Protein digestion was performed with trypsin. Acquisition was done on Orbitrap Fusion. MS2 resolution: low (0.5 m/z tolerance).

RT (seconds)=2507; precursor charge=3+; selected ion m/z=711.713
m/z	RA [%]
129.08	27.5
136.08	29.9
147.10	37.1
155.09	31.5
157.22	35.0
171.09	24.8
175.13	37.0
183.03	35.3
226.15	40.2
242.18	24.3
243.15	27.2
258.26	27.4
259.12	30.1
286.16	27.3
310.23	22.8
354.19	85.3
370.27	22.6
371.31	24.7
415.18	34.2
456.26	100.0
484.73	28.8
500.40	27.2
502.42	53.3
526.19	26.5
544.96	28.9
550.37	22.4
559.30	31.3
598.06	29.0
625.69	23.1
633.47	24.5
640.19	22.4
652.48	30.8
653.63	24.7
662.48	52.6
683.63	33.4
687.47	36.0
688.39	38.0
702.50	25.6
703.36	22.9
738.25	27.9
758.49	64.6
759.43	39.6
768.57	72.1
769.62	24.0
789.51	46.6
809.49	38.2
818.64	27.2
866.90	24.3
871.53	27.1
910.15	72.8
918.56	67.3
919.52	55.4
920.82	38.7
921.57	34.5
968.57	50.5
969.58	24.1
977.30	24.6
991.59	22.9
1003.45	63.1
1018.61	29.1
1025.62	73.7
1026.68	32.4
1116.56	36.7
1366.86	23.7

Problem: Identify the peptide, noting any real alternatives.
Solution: IGSQMKENDLVESFVPLVK
Match probability: 99%
Other possibilities: -

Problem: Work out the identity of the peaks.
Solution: 456.26 -> y4, 918.56 -> y8, 1003.45 -> b9, 502.42 -> b9++, 789.51 -> y7, 147.10 -> y1, 1116.56 -> b10, 129.08 -> y1-H2O, 258.26 -> b3, 500.40 -> y9-H2O++, 702.50 -> y6, 171.09 -> b2

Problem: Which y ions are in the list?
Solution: y1, y4, y6, y7 and y8.

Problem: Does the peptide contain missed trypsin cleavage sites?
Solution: Total missed: 1 (after K6).